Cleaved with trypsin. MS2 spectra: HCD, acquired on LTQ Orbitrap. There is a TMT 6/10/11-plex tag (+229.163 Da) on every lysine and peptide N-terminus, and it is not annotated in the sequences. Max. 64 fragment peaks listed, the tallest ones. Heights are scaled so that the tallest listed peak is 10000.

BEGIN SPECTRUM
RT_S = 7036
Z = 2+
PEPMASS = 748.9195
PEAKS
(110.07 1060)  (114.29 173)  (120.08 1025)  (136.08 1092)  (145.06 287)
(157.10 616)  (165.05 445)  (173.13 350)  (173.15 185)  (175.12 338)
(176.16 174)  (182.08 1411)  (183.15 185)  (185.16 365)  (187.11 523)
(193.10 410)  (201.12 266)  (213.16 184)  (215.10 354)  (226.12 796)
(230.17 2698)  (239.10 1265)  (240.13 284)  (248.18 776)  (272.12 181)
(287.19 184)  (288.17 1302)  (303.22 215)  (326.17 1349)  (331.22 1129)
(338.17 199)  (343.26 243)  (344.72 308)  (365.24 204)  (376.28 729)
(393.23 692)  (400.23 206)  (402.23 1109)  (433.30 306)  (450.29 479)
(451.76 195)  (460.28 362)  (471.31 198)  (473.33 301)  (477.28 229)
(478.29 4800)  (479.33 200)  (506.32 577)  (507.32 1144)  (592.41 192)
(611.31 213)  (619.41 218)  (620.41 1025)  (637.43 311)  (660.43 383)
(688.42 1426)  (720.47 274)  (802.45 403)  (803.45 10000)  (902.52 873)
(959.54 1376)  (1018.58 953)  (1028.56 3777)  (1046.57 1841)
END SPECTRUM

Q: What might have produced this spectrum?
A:
#1 TFPLDVGSIVGY	90%

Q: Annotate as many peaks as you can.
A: 120.08 [imm F], 136.08 [imm Y], 145.06 [int(GS)], 157.10 [int(VG)], 173.13 [int(SI-CO)], 182.08 [y1], 185.16 [int(IV-CO)], 187.11 [int(DV-CO)], 201.12 [int(SI)], 213.16 [int(IV)], 215.10 [int(DV)], 230.17 [cleaved tag], 239.10 [y2], 272.12 [int(DVG)], 303.22 [a1], 326.17 [int(PLD)], 331.22 [b1], 338.17 [y3], 450.29 [a2], 460.28 [b2-H2O], 478.29 [b2], 660.43 [a4], 688.42 [b4], 803.45 [b5], 902.52 [b6], 959.54 [b7], 1018.58 [a8], 1028.56 [b8-H2O], 1046.57 [b8]

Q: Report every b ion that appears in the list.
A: b1, b2, b4, b5, b6, b7 and b8.